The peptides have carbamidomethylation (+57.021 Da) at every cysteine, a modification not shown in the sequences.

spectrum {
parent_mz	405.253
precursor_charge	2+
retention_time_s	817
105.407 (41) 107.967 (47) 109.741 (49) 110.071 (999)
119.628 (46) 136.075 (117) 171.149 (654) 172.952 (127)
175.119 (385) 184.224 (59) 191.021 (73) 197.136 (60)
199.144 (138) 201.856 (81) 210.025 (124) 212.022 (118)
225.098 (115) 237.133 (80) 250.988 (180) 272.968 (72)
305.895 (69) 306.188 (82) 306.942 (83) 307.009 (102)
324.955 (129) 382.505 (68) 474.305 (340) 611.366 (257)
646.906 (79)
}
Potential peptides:
  VVHSVLR (prob. 0.65)
Measured neutral mass: 808.491 Da
Peak identities:
* 175.12 = y1
* 474.31 = y4
* 611.37 = y5
* 306.19 = y5++
* 199.14 = b2
* 171.15 = a2
* 225.10 = int(HS)
* 237.13 = int(VH)
* 110.07 = imm(H)

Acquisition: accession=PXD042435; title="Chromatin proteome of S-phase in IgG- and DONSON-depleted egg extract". The material is from Xenopus laevis. Experimental condition: material: egg extract replicating chromatin; fraction: band 04. The enzyme used for digestion was trypsin. MS used: Orbitrap Fusion Lumos.